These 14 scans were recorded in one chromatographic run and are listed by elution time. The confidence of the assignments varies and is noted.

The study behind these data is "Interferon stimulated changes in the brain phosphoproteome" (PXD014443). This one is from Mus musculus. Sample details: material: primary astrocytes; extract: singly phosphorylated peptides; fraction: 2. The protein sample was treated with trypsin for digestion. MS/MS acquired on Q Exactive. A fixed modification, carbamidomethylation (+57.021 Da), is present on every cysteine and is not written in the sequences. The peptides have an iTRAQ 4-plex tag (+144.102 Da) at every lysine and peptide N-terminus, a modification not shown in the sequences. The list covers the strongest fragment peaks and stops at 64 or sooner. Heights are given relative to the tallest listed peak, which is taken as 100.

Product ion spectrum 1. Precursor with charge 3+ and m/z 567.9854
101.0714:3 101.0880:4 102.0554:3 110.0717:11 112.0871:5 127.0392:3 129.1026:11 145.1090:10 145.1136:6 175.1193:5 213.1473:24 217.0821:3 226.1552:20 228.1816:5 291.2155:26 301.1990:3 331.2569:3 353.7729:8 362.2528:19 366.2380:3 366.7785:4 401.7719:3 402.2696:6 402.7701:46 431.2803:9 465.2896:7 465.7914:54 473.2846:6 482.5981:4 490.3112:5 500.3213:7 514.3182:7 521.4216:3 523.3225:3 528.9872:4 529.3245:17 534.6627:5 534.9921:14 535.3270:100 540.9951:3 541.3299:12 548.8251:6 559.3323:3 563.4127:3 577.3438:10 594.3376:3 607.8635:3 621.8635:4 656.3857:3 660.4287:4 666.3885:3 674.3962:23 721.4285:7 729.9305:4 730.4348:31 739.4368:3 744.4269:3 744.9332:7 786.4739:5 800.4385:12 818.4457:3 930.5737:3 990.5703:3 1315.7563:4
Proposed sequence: KKDGS(ph)PSQAK
Match confidence: 99%
Molecular formula: C59[13C]12H125N18[15N]4O23P
Bond coverage: 7 of 9
Protein's organism: Mus musculus
Marked peaks: 535.3270 precursor-H3PO4(3+), 465.7914 b5-H3PO4(2+), 402.7701 b3(2+), 291.2155 y1, 674.3962 y5, 362.2528 y2, 800.4385 y7-H3PO4, 577.3438 y4, 145.1090 whole tag, 431.2803 b4(2+), 514.3182 b6-H3PO4(2+), 473.2846 y3-NH3, 490.3112 y3, 621.8635 b8-H3PO4(2+), 101.0714 immonium Q, 930.5737 b5-H3PO4, 559.3323 y4-H2O, 594.3376 y9-H3PO4(2+), 656.3857 y5-H2O

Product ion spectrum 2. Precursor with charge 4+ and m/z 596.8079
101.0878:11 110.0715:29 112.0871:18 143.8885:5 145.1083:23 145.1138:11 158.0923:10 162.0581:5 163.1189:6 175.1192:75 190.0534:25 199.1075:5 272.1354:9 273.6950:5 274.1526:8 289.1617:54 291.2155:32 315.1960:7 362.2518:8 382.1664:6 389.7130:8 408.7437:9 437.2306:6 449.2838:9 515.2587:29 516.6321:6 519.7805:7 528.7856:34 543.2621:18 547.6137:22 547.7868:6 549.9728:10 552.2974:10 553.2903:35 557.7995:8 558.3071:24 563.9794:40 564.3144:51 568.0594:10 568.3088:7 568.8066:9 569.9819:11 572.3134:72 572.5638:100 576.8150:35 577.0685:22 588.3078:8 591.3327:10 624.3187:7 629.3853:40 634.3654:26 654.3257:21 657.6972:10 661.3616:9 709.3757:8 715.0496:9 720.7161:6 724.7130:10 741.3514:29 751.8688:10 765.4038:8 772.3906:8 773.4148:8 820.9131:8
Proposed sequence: EKT(ph)PPRPQGQRPEPENR
Match confidence: 90%
Molecular formula: C92[13C]6H163N32[15N]2O33P
Bond coverage: 7 of 16
Protein's organism: Mus musculus
Marked peaks: 572.5638 precursor-H3PO4(4+)+i, 175.1192 y1, 572.3134 precursor-H3PO4(4+), 289.1617 y2, 629.3853 b3-H3PO4, 553.2903 y14(3+), 515.2587 y4, 741.3514 y6, 145.1083 whole tag, 654.3257 y11(2+), 112.0871 immonium R-NH3, 158.0923 y1-NH3, 272.1354 y2-NH3, 820.9131 y14-NH3(2+), 772.3906 y13-NH3(2+), 274.1526 b1, 315.1960 b3-H3PO4(2+)

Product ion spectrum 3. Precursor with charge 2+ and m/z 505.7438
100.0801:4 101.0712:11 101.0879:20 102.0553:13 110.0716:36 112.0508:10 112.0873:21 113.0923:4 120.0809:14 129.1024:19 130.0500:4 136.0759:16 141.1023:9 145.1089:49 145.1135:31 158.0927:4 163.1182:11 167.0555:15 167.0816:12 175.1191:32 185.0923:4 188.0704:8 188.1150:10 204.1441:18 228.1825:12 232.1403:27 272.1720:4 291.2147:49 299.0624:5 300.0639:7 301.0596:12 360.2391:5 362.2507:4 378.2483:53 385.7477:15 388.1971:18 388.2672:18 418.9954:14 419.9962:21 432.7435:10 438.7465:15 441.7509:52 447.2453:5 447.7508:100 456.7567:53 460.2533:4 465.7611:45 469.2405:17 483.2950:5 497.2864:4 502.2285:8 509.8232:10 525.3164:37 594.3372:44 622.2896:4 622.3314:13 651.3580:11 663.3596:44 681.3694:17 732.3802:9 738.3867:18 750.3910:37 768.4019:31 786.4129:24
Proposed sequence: STPQT(ph)PR
Match confidence: 60%
Close rivals: ST(ph)PQTPR, probability 30%
The fragments leave the site open.
Protein's organism: Mus musculus
Marked peaks under the best match: 456.7567 precursor-H3PO4(2+), 145.1089 whole tag, 175.1191 y1, 232.1403 b1, 112.0873 immonium R-NH3, 738.3867 b6-H3PO4, 204.1441 a1, 681.3694 y6-H3PO4, 101.0712 immonium Q, 272.1720 y2, 158.0927 y1-NH3, 113.0923 immonium R-NH3+i

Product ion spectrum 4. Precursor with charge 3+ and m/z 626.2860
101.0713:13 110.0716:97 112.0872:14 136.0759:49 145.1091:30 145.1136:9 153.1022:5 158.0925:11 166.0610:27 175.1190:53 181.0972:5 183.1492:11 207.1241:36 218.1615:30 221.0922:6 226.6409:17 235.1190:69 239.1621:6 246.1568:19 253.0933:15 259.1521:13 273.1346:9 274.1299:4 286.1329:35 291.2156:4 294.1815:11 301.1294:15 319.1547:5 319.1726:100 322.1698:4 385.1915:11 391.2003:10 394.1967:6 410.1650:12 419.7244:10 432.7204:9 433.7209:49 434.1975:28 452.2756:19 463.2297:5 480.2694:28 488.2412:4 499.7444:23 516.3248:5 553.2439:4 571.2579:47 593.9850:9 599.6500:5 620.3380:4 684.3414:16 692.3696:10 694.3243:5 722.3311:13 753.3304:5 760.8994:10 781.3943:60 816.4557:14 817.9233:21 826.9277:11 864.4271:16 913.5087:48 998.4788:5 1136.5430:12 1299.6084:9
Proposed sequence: TPHYGSQT(ph)PLHDGSR
Match confidence: 98%
Molecular formula: C74[13C]3H118N24[15N]O28P
Bond coverage: 10 of 14
Protein's organism: Mus musculus
Marked peaks: 319.1726 y3, 110.0716 immonium H, 235.1190 PH internal, 781.3943 y7, 175.1190 y1, 136.0759 immonium Y, 571.2579 y5, 207.1241 PH-CO internal, 286.1329 y5(2+), 145.1091 whole tag, 218.1615 a1, 434.1975 y4, 480.2694 b3, 499.7444 b8-H3PO4(2+), 246.1568 b1, 452.2756 a3, 684.3414 y6, 864.4271 y8-H3PO4, 301.1294 HY internal, 253.0933 HD internal, 112.0872 immonium R-NH3, 101.0713 immonium Q, 722.3311 b11(2+), 1136.5430 y11-H3PO4, 158.0925 y1-NH3, 385.1915 b6-H2O(2+), 391.2003 y7(2+), 273.1346 HY-CO internal, 432.7204 y8-H3PO4(2+), 1299.6084 y12-H3PO4, 394.1967 b6(2+), 221.0922 YG internal, 998.4788 b8-H3PO4, 463.2297 PLHD internal, 553.2439 y5-H2O, 322.1698 b4(2+)

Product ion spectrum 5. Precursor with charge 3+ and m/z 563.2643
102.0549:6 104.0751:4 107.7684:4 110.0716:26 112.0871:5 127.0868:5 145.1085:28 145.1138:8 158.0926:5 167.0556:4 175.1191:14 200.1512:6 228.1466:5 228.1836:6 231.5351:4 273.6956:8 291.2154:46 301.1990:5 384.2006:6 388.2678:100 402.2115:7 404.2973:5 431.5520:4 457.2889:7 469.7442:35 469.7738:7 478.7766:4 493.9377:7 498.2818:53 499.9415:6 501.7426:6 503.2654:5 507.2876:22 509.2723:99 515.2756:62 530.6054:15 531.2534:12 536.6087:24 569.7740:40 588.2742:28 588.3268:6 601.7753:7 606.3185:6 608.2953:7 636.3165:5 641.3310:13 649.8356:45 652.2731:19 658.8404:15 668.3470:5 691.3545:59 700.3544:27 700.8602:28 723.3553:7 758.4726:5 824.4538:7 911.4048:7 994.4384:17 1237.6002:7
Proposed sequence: M(ox)SSEGPPRMS(ph)PK
Match confidence: 99%
Molecular formula: C61[13C]6H115N18[15N]2O24PS2
Bond coverage: 4 of 11
Protein's organism: Mus musculus
Marked peaks: 388.2678 y2, 498.2818 y8-H3PO4(2+), 291.2154 y1, 649.8356 y11-H3PO4(2+), 588.2742 b5-CH4SO, 145.1085 whole tag, 652.2731 b5, 530.6054 precursor-H3PO4(3+), 531.2534 b4-CH4SO, 601.7753 b10-H3PO4(2+), 469.7738 y7-H3PO4(2+), 457.2889 y3-H3PO4, 402.2115 b3-CH4SO, 588.3268 y4-H3PO4, 501.7426 b8(2+), 102.0549 immonium E, 606.3185 y10-H3PO4(2+), 112.0871 immonium R-NH3

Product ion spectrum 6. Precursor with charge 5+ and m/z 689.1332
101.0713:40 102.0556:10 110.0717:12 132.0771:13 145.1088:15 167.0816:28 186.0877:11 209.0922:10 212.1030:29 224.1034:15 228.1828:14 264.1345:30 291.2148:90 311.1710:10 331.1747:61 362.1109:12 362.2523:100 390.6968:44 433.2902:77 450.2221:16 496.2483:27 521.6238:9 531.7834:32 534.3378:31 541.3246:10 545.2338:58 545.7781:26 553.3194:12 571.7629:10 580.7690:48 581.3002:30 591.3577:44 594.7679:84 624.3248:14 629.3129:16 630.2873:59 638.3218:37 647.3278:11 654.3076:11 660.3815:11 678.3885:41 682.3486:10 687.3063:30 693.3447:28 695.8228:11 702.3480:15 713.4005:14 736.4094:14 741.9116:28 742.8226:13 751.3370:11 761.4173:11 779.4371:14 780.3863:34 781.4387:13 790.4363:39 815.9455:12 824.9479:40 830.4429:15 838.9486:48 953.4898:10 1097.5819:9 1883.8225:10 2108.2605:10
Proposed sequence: ADHRSS(ph)PNVANQPPS(ph)PGGKGPYTSGTAAK
Match confidence: 80%
Close rivals: ADHRS(ph)SPNVANQPPS(ph)PGGKGPYTSGTAAK, probability 15%
The fragments leave the site open.
Protein's organism: Mus musculus
Marked peaks under the best match: 362.2523 y2, 291.2148 y1, 594.7679 b9(2+), 433.2902 y3, 331.1747 b2, 630.2873 b10(2+), 545.2338 b8(2+), 390.6968 b6-H3PO4(2+), 591.3577 y5, 678.3885 y6, 824.9479 y15-H3PO4(2+), 101.0713 immonium Q, 790.4363 y14(2+), 638.3218 b11-H3PO4(2+), 780.3863 b6-H3PO4, 534.3378 y4, 687.3063 b11(2+), 581.3002 b10-H3PO4(2+), 212.1030 PN internal, 741.9116 y13(2+), 496.2483 b8-H3PO4(2+), 545.7781 b9-H3PO4(2+), 450.2221 b3-H2O, 145.1088 whole tag, 702.3480 b12-H3PO4(2+), 713.4005 y12(2+), 779.4371 y7, 742.8226 b12-NH3(2+), 781.4387 y14-H2O(2+), 362.1109 PPS(ph) internal, 110.0717 immonium H, 660.3815 y6-H2O, 751.3370 b12(2+), 186.0877 AN internal, 311.1710 PNV internal, 541.3246 PGGKG internal

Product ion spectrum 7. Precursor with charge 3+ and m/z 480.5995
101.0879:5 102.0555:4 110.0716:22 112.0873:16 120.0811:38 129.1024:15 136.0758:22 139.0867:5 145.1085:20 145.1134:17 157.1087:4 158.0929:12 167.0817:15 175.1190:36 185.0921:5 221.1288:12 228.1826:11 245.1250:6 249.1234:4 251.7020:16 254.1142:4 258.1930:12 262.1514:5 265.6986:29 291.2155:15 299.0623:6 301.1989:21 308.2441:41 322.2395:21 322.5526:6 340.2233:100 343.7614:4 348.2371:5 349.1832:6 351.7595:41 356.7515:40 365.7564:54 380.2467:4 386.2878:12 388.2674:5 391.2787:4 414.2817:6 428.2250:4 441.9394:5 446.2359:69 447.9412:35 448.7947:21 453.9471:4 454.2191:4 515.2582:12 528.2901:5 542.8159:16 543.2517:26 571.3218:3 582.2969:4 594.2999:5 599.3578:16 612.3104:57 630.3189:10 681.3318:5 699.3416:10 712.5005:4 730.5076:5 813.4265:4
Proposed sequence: LKLSPS(ph)PSSR
Match confidence: 99%
Molecular formula: C54[13C]6H107N16[15N]2O20P
Bond coverage: 9 of 9
Marked peaks: 446.2359 y4, 612.3104 y6-H3PO4, 365.7564 b4(2+), 356.7515 b4-H2O(2+), 175.1190 y1, 447.9412 precursor-H3PO4(3+), 265.6986 b2(2+), 322.2395 b3(2+), 448.7947 b6-H3PO4(2+), 145.1085 whole tag, 112.0873 immonium R-NH3, 542.8159 y9-H3PO4(2+), 167.0817 SP-H2O internal, 386.2878 KL internal, 515.2582 y5-H3PO4, 258.1930 b1, 158.0929 y1-NH3, 699.3416 y7-H3PO4, 349.1832 y3, 245.1250 y2-NH3, 414.2817 b5(2+), 185.0921 SP internal, 730.5076 b4, 262.1514 y2, 428.2250 y4-H2O, 157.1087 y1-H2O, 712.5005 b4-H2O

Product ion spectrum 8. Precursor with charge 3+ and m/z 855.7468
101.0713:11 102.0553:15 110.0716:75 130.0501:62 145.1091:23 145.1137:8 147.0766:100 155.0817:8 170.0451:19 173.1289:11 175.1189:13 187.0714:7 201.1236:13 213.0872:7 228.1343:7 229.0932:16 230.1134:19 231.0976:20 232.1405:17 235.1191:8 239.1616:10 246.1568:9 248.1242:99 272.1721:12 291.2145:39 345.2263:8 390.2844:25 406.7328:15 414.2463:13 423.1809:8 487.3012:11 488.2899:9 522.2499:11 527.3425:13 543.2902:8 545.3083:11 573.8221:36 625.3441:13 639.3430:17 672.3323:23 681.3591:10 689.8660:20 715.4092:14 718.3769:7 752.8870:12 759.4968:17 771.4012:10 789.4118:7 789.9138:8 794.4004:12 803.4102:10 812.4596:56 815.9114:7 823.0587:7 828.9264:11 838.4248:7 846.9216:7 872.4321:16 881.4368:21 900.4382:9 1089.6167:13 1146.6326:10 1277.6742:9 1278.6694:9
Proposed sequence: TLQKSENGMTGS(ph)TSSLNNVTQ
Match confidence: 95%
Molecular formula: C95[13C]6H174N29[15N]2O42PS
Bond coverage: 11 of 20
Protein's organism: Mus musculus
Marked peaks: 147.0766 y1, 248.1242 y2, 130.0501 y1-NH3, 573.8221 b8(2+), 145.1091 whole tag, 689.8660 b10(2+), 231.0976 y2-NH3, 230.1134 y2-H2O, 759.4968 b4, 639.3430 b9(2+), 229.0932 NN internal, 102.0553 immonium E, 1089.6167 b7, 201.1236 SL internal, 752.8870 b12-H3PO4(2+), 101.0713 immonium Q, 487.3012 b3, 545.3083 b7(2+), 173.1289 SL-CO internal, 803.4102 b13-H3PO4(2+), 681.3591 b10-NH3(2+), 1146.6326 b8, 246.1568 b1, 1278.6694 b9+i, 1277.6742 b9, 488.2899 b6(2+), 846.9216 b14-H3PO4(2+), 718.3769 b11(2+), 228.1343 LN internal

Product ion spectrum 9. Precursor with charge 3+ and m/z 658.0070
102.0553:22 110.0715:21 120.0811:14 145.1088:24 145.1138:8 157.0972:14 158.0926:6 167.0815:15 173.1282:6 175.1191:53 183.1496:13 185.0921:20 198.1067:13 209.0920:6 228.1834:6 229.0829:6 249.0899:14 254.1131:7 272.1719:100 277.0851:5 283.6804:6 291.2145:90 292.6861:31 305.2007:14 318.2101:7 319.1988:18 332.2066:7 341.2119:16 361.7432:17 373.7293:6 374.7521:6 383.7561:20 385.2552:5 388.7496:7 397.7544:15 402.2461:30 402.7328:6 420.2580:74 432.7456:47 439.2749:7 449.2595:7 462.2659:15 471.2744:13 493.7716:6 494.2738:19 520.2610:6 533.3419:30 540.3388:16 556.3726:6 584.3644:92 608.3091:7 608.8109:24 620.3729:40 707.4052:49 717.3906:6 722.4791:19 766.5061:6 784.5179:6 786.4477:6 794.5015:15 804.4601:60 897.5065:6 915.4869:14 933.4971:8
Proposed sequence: RITS(ph)PLM(ox)EPSSIEK
Match confidence: 90%
Close rivals: RIT(ph)SPLM(ox)EPSSIEK, probability 5%
The fragments leave the site open.
Molecular formula: C76[13C]6H143N20[15N]2O29PS
Bond coverage: 7 of 13
Protein's organism: Mus musculus
Marked peaks under the best match: 584.3644 b4-H3PO4, 291.2145 y1, 420.2580 y2, 804.4601 y6, 707.4052 y5, 620.3729 y4, 292.6861 b4-H3PO4(2+), 402.2461 y2-H2O, 533.3419 y3, 145.1088 whole tag, 102.0553 immonium E, 185.0921 PS internal, 341.2119 b5-H3PO4(2+), 167.0815 PS-H2O internal, 397.7544 b6-H3PO4(2+), 794.5015 b6-H3PO4, 249.0899 M(ox)E-CO internal, 157.0972 PS-CO internal, 915.4869 y7-H2O, 471.2744 b7-H3PO4(2+), 933.4971 y7, 402.7328 y6(2+), 520.2610 b7(2+), 786.4477 y6-H2O, 277.0851 M(ox)E internal

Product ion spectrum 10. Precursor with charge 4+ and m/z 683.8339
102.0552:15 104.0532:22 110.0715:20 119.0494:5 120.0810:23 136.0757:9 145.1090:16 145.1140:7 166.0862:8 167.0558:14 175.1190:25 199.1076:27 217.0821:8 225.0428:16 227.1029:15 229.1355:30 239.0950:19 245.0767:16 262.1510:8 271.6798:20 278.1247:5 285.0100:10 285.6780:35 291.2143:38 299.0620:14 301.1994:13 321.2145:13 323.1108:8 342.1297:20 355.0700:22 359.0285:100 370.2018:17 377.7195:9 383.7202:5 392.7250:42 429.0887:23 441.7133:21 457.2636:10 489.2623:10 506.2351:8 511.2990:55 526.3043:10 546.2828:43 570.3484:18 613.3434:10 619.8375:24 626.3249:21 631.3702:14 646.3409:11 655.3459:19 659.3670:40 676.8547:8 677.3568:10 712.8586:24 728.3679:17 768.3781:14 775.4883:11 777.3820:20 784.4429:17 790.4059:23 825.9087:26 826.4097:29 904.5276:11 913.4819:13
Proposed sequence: RSS(ph)LVDEAPEDEEFEQKISR
Match confidence: 60%
Close rivals: RS(ph)SLVDEAPEDEEFEQKISR, probability 35%
The fragments leave the site open.
Protein's organism: Mus musculus
Marked peaks under the best match: 392.7250 b6-H3PO4(2+), 285.6780 b4-H3PO4(2+), 229.1355 b3-H3PO4(2+), 826.4097 y12(2+)+i, 825.9087 y12(2+), 175.1190 y1, 712.8586 y10(2+), 120.0810 immonium F, 441.7133 b6(2+), 777.3820 y11(2+), 342.1297 PED internal, 655.3459 y9(2+), 570.3484 b4-H3PO4, 784.4429 b6-H3PO4, 145.1090 whole tag, 102.0552 immonium E, 768.3781 y11-H2O(2+), 913.4819 b7-H3PO4, 775.4883 y5, 904.5276 y6, 646.3409 y9-H2O(2+), 526.3043 y7(2+), 457.2636 b3-H3PO4, 262.1510 y2, 506.2351 b7(2+), 278.1247 b3(2+)

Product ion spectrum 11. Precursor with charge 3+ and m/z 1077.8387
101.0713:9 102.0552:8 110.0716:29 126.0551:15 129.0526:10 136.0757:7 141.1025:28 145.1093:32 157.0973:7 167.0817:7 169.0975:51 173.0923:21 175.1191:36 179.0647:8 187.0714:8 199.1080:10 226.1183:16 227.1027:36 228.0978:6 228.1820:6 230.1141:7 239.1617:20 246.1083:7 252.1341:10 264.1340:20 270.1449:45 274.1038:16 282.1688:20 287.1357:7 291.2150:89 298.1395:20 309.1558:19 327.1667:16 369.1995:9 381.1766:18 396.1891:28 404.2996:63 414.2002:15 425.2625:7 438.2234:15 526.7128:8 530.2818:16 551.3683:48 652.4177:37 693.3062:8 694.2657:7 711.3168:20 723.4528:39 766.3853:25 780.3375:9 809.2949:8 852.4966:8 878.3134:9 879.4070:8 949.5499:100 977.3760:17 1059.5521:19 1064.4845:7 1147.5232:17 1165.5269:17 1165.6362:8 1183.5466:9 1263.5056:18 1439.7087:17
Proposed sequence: HSS(ph)TGDSVGGATPATGSVSGESEPEATFLK
Match confidence: 65%
Close rivals: HSST(ph)GDSVGGATPATGSVSGESEPEATFLK, probability 25%; HS(ph)STGDSVGGATPATGSVSGESEPEATFLK, probability 5%
The fragments leave the site open.
Protein's organism: Mus musculus
Marked peaks under the best match: 949.5499 y7, 291.2150 y1, 404.2996 y2, 169.0975 PA internal, 551.3683 y3, 270.1449 ATP internal, 723.4528 y5, 652.4177 y4, 227.1027 EP internal, 145.1093 whole tag, 110.0716 immonium H, 141.1025 PA-CO internal, 173.0923 AT internal, 298.1395 PEA internal, 711.3168 b6-H3PO4, 282.1688 b1, 1263.5056 b12-H2O, 327.1667 GATP internal, 274.1038 TGD internal, 438.2234 b3-H3PO4, 414.2002 PATGS internal, 252.1341 ATP-H2O internal, 199.1080 TP internal, 369.1995 b2, 878.3134 b7-H2O, 1183.5466 b12-H3PO4, 809.2949 b6, 526.7128 b9(2+), 852.4966 y6, 187.0714 GE internal, 102.0552 immonium E, 287.1357 GGAT internal, 246.1083 TGS internal, 694.2657 b5, 157.0973 VG internal, 230.1141 GAT internal, 228.0978 TGS-H2O internal

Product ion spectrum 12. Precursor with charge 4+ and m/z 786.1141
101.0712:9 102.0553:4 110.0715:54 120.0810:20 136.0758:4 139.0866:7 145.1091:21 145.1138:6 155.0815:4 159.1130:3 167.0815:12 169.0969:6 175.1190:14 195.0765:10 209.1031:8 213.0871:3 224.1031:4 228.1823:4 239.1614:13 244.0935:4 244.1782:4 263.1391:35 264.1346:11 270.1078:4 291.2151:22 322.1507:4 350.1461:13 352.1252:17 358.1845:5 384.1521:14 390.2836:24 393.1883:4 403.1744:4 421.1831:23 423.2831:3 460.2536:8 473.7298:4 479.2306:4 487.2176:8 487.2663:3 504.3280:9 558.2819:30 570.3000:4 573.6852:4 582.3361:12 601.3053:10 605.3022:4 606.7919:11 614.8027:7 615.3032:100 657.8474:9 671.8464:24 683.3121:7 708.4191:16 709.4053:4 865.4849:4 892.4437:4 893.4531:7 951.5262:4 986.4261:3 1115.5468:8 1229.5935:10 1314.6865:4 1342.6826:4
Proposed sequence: VVGGRENGSDNLPPS(ph)PGSGDQTLPDHAPF
Match confidence: 35%
Close rivals: VVGGRENGSDNLPPSPGS(ph)GDQTLPDHAPF, probability 10%; VVGGRENGSDNLPPSPGSGDQT(ph)LPDHAPF, probability 10%
The fragments leave the site open.
Marked peaks under the best match: 615.3032 b11(2+), 110.0715 immonium H, 263.1391 y2, 558.2819 b10(2+), 671.8464 b12(2+), 421.1831 PDHA internal, 145.1091 whole tag, 120.0810 immonium F, 350.1461 PDH internal, 606.7919 b11-NH3(2+), 1229.5935 b11, 101.0712 immonium Q, 1115.5468 b10, 209.1031 HA internal, 683.3121 y6, 169.0969 AP internal, 244.1782 b1, 1314.6865 a12, 102.0553 immonium E, 1342.6826 b12, 155.0815 PG internal, 244.0935 EN internal, 213.0871 PD internal

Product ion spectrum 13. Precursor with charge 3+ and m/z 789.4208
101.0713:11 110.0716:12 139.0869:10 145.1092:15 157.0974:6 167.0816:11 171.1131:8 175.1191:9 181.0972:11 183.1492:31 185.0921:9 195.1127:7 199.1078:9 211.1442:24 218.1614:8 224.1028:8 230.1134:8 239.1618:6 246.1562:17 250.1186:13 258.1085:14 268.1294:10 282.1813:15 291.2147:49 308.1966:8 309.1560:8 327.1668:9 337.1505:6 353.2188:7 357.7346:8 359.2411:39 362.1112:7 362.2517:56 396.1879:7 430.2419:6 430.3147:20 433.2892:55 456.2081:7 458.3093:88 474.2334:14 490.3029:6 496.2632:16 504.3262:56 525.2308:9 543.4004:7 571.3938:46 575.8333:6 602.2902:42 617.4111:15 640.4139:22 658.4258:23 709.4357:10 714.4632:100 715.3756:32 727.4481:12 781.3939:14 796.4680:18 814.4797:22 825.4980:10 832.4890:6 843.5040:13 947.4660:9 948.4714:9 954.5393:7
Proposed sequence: TLVLSSSPTS(ph)PTQEPLAAAK
Match confidence: 65%
Close rivals: TLVLSSS(ph)PTSPTQEPLAAAK, probability 15%; TLVLSSSPT(ph)SPTQEPLAAAK, probability 10%; TLVLSS(ph)SPTSPTQEPLAAAK, probability 5%
The fragments leave the site open.
Protein's organism: Mus musculus
Marked peaks under the best match: 714.4632 y6, 458.3093 b3, 362.2517 y2, 504.3262 y4, 433.2892 y3, 291.2147 y1, 571.3938 b4, 359.2411 b2, 183.1492 PL-CO internal, 211.1442 PL internal, 658.4258 b5, 814.4797 b7-H2O, 640.4139 b5-H2O, 430.3147 a3, 246.1562 b1, 617.4111 y5, 282.1813 PLA internal, 145.1092 whole tag, 258.1085 QE internal, 843.5040 y7, 727.4481 b6-H2O, 101.0713 immonium Q, 167.0816 SP-H2O internal, 181.0972 PT-H2O internal, 825.4980 y7-H2O, 327.1668 PTQ internal, 199.1078 PT internal, 185.0921 SP internal, 171.1131 PT-CO internal, 309.1560 PTQ-H2O internal, 218.1614 a1, 230.1134 TQ internal, 357.7346 y6(2+), 954.5393 y8-NH3, 353.2188 PLAA internal, 456.2081 PTQE internal, 543.4004 a4, 832.4890 b7, 157.0974 SP-CO internal

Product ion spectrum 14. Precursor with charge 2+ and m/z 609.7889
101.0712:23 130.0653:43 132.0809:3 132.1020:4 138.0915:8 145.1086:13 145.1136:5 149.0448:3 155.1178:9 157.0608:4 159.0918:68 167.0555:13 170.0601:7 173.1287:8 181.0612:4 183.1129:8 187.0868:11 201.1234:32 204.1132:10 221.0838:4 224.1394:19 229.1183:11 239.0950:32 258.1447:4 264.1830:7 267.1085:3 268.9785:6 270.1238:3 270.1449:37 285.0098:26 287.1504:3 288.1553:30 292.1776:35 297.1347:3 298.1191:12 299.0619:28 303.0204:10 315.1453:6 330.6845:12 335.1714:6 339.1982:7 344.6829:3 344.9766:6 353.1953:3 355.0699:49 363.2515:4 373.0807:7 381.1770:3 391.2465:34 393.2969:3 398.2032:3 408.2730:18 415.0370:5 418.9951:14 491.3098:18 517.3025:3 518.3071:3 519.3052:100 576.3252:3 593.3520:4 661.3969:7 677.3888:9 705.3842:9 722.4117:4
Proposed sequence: FVQWQSS(ph)I
Match confidence: 60%
Close rivals: FVQWQS(ph)SI, probability 40%
The fragments leave the site open.
Protein's organism: Mus musculus
Marked peaks under the best match: 519.3052 b3, 159.0918 immonium W, 292.1776 b1, 391.2465 b2, 201.1234 y2-H3PO4, 288.1553 y3-H3PO4, 101.0712 immonium Q, 491.3098 a3, 145.1086 whole tag, 677.3888 a4, 705.3842 b4, 264.1830 a1, 363.2515 a2, 132.1020 y1